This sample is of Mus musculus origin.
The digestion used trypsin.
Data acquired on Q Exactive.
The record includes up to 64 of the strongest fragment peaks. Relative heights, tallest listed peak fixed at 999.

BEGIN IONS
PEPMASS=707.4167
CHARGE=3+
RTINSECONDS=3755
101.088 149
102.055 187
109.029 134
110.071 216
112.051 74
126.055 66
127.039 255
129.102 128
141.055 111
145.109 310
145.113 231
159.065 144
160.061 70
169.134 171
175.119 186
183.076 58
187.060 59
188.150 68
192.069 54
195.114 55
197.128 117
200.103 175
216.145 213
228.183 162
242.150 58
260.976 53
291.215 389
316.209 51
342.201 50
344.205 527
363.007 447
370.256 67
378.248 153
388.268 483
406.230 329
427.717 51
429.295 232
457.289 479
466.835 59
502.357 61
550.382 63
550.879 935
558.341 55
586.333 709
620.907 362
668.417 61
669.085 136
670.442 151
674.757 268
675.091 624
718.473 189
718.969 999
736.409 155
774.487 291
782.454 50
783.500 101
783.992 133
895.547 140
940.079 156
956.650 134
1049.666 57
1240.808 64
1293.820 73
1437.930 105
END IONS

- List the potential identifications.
  1. (itraq4)-AQLEPVAS(ph)PAK(itraq4)K(itraq4)PK(itraq4), very strong, 99%

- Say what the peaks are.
  * 718.969 = y10-H3PO4 2+
* 550.879 = y6 2+
* 586.333 = b4
* 675.091 = prec-H3PO4 3+ iso1
* 344.205 = b2
* 388.268 = y2
* 457.289 = b3
* 291.215 = y1
* 620.907 = y8-H3PO4 2+
* 145.109 = intact tag
* 674.757 = prec-H3PO4 3+
* 429.295 = a3
* 216.145 = b1
* 102.055 = E immonium
* 169.134 = internal PV-CO
* 670.442 = y9-H3PO4 2+
* 197.128 = internal PV
* 188.150 = a1
* 370.256 = y2-H2O
* 1240.808 = y8-H3PO4
* 502.357 = y5 2+
* 466.835 = y4 2+
* 242.150 = internal QL
* 558.341 = a4
* 316.209 = a2
* 782.454 = b6

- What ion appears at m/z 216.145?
  The m/z 216.145 peak is b1, meaning the first residue (A), charge 1+.

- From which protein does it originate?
  Plectin (Plec, Q9QXS1), residues 1436 to 1449.

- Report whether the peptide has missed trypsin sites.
  1 missed, following K11.

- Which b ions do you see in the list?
  b1, b2, b3, b4 and b6.